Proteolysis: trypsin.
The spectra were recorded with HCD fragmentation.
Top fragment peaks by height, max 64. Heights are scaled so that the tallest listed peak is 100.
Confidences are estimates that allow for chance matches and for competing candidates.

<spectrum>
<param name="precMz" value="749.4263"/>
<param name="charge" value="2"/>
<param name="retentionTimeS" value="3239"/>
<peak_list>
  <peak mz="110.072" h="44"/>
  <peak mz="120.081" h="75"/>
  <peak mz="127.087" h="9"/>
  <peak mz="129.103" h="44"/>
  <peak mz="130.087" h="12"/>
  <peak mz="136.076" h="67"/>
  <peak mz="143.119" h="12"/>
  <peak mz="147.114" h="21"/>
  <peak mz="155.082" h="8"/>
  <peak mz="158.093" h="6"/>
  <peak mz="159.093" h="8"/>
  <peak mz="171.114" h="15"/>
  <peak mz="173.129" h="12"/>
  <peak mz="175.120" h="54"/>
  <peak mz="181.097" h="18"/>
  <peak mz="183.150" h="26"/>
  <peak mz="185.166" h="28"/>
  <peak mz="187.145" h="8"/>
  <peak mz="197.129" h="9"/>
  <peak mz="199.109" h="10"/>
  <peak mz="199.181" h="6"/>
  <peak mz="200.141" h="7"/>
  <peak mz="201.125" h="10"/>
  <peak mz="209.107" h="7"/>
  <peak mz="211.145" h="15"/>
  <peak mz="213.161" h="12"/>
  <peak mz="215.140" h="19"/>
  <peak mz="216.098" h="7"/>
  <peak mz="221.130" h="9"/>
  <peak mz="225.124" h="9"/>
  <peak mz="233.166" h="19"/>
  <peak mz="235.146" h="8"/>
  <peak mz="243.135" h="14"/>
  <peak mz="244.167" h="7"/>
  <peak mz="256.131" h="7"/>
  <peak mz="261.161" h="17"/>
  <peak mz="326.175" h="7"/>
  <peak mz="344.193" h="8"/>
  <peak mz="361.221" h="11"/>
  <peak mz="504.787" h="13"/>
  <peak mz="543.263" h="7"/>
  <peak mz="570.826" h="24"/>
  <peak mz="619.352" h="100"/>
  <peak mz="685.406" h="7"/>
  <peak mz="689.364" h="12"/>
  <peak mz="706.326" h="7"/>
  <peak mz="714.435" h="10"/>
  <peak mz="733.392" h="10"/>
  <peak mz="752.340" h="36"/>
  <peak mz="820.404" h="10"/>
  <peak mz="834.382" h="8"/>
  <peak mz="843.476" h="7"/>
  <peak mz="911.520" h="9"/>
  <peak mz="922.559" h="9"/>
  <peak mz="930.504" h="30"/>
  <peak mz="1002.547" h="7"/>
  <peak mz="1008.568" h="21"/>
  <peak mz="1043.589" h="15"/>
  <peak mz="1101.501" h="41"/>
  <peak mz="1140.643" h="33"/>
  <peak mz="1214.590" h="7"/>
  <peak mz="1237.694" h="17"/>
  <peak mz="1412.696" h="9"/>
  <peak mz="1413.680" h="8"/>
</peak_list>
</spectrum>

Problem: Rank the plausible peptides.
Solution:
  IFPPLSEGQQIIR, probability 0.99

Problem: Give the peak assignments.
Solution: 175.120 is y1+ | 714.435 is y6+ | 843.476 is y7+ | 930.504 is y8+ | 1043.589 is y9+ | 1140.643 is y10+ | 570.826 is y10++ | 1237.694 is y11+ | 619.352 is y11++ | 261.161 is b2+ | 158.093 is y1-NH3+ | 233.166 is a2+ | 120.081 is imm F

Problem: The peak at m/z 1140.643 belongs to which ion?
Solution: That peak, m/z 1140.643, is y10+: the last 10 residues (PLSEGQQIIR), charge 1+.

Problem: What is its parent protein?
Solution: dihydroxy-acid dehydratase (CFC21_102828, A0A9R1M685), residues 391 to 403 (not unique: other genes encoding it, 3).

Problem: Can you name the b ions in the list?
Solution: b2.

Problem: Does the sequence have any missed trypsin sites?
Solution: None were missed.